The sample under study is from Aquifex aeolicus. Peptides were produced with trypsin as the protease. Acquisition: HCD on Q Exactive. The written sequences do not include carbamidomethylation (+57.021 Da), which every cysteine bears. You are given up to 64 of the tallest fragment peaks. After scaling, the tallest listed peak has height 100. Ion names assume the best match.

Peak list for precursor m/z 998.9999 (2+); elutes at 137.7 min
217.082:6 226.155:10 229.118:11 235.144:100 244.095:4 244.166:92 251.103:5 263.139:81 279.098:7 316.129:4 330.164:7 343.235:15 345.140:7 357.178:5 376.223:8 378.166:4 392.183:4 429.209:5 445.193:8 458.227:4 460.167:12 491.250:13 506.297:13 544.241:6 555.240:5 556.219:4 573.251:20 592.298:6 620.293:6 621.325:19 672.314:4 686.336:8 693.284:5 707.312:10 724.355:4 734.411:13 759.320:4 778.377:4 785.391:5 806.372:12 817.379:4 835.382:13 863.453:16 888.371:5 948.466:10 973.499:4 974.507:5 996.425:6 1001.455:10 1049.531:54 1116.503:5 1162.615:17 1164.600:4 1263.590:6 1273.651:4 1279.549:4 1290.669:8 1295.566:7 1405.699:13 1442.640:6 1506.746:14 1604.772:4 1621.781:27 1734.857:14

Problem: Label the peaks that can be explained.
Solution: {"internal DT": 217.082, "y2-H2O+": 226.155, "internal ID": 229.118, "a2+": 235.144, "internal DQ": 244.095, "y2+": 244.166, "internal DY-CO": 251.103, "b2+": 263.139, "internal DY": 279.098, "internal WE": 316.129, "internal IDT": 330.164, "y3+": 343.235, "internal TDQ": 345.140, "internal DQI": 357.178, "b3+": 376.223, "internal DYV": 378.166, "internal IDY": 392.183, "internal IDTD": 445.193, "internal TDQI": 458.227, "internal DTDQ": 460.167, "b4+": 491.250, "y4+": 506.297, "internal WEID": 544.241, "b5+": 592.298, "y5+": 621.325, "y6+": 734.411, "b7-H2O+": 817.379, "b7+": 835.382, "y7+": 863.453, "b8+": 948.466, "y8+": 1049.531, "y9+": 1162.615, "b10+": 1263.590, "y10-NH3+": 1273.651, "y10+": 1290.669, "y11+": 1405.699, "y12+": 1506.746, "y13+": 1621.781, "y14+": 1734.857}

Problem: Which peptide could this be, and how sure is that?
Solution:
#1 YVIDTDQIWEIDYVPK (0.99)

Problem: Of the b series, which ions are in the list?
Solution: b2, b3, b4, b5, b7, b8 and b10.